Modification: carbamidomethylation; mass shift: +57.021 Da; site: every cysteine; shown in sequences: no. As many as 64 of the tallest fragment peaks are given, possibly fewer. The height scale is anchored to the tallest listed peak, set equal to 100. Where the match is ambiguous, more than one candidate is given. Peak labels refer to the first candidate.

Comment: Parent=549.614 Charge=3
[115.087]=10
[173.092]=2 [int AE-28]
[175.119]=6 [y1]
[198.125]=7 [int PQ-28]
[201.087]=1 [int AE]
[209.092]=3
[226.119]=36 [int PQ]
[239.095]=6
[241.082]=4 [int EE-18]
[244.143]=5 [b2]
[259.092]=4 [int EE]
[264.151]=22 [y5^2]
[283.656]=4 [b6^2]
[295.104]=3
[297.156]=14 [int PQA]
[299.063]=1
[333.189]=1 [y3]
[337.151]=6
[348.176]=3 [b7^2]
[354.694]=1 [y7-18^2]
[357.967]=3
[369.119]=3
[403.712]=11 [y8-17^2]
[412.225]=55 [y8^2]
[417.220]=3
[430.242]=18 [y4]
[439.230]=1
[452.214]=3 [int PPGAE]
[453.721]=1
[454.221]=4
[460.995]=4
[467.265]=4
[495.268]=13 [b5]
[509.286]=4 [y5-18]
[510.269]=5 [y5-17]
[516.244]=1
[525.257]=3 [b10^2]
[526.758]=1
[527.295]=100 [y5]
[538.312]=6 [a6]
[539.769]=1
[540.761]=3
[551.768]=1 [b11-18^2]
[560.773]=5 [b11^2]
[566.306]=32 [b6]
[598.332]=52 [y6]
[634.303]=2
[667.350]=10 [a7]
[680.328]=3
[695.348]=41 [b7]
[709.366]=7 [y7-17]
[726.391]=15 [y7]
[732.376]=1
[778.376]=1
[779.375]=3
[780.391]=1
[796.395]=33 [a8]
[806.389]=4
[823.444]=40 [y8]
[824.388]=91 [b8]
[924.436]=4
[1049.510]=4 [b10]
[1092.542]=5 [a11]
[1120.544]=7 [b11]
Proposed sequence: RSPPGAEEPQAPPASR
Estimated probability: 99%
Elemental formula: C69H111N23O24
Calculated monoisotopic mass: 1645.8172 Da
Share of listed intensity explained: 90%
Bond coverage: 11 of 15

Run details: Taxon: Homo sapiens. Fragmentation type: HCD.